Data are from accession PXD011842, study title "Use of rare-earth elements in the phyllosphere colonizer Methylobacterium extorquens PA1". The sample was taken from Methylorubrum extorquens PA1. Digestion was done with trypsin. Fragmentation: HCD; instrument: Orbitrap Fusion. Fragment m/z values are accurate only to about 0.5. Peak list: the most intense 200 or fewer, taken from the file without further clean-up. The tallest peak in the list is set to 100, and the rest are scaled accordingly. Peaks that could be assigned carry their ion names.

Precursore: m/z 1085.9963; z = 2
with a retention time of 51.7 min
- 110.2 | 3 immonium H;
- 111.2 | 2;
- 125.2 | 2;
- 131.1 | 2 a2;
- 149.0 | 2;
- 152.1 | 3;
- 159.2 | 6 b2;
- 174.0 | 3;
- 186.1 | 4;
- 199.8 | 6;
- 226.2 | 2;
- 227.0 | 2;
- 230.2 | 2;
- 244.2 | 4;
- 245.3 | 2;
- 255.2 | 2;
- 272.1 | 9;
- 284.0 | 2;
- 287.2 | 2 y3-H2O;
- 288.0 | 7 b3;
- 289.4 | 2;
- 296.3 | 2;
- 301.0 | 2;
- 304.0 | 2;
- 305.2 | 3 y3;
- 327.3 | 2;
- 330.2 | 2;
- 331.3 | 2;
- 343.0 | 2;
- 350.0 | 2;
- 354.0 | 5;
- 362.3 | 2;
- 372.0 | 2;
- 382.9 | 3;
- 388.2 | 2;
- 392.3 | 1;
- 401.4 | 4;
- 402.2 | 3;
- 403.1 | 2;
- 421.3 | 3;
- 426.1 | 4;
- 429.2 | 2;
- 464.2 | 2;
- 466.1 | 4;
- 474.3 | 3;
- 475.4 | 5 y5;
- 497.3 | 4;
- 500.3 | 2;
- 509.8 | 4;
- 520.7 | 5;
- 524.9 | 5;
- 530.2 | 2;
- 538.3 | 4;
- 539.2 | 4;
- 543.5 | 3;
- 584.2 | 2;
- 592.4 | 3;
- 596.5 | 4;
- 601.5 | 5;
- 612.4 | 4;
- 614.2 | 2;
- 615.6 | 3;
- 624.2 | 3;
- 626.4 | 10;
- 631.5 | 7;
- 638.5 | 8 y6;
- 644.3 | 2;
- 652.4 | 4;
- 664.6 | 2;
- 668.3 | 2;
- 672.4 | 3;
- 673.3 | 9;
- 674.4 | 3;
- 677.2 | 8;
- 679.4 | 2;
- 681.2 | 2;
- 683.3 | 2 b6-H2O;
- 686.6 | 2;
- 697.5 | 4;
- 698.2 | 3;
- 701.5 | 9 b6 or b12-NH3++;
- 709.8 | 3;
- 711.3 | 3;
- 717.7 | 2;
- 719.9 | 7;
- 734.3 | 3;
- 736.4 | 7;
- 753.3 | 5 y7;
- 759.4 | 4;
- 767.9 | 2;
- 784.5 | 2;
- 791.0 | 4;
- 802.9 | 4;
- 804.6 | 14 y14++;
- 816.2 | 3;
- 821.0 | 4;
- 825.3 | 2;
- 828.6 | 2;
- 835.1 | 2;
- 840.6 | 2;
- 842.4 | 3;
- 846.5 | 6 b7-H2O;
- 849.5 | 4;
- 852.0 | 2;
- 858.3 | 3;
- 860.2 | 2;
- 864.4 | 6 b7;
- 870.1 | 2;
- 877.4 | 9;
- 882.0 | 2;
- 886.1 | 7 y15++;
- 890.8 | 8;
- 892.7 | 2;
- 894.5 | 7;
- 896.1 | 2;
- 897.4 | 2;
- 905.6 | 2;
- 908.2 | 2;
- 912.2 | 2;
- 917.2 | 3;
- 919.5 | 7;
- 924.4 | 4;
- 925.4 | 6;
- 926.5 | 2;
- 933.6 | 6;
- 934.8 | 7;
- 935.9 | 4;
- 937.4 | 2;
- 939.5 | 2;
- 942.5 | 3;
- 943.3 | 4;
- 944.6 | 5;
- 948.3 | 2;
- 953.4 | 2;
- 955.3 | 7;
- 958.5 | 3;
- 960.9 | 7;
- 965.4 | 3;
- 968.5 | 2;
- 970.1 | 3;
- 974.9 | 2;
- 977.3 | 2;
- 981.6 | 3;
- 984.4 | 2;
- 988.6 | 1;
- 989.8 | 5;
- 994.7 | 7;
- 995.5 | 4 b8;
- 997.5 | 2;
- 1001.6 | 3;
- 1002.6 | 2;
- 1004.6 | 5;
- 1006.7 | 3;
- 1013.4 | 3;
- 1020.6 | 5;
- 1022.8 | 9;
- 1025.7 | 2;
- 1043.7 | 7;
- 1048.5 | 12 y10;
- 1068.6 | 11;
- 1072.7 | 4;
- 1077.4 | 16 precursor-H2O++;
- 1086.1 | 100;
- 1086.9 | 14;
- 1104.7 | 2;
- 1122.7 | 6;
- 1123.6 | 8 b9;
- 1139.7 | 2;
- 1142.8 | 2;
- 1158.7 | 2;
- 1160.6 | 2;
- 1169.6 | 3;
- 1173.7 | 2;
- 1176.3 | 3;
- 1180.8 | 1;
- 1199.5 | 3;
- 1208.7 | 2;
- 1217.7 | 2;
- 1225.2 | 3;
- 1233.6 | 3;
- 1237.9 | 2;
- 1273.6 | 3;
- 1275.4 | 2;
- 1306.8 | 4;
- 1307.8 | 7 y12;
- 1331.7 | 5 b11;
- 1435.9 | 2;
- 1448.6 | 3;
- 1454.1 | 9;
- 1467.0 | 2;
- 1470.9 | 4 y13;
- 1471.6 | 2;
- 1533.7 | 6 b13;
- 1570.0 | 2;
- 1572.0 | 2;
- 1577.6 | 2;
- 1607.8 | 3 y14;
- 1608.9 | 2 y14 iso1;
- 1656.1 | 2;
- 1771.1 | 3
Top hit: SAEIYHYMQHASDYGLSAK
Confidence in the match: 99%
Modified residues: none; Molecular formula: C96H139N25O31S; Precursor mass error: -0.4 ppm; Explained intensity: 18%